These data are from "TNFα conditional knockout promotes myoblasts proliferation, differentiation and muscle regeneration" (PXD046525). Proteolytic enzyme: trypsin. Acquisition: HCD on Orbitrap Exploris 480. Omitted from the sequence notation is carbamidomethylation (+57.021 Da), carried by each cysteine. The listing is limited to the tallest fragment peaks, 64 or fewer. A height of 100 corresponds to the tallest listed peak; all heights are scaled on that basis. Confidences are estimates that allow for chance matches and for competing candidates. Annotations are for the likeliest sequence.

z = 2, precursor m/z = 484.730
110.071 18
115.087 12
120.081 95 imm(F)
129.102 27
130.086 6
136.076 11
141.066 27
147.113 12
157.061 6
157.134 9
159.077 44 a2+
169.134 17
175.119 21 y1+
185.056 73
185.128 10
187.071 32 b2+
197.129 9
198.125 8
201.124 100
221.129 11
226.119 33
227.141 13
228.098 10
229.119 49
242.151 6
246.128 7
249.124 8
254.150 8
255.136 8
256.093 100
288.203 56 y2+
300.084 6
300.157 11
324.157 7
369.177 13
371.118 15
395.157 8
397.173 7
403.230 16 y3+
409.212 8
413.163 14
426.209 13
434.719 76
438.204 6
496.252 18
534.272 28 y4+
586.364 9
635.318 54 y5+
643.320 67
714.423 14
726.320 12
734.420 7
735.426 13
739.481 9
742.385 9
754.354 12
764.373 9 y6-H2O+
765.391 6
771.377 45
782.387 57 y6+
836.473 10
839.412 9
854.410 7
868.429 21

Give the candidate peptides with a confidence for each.
GEFTMDLR [confident]

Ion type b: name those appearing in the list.
b2.

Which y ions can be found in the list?
y1, y2, y3, y4, y5 and y6.

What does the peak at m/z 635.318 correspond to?
m/z 635.318 corresponds to y5+, i.e. the last 5 residues (TMDLR), charge 1+.

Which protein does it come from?
Profilin-1 (Pfn1, P62962), residues 82 to 89.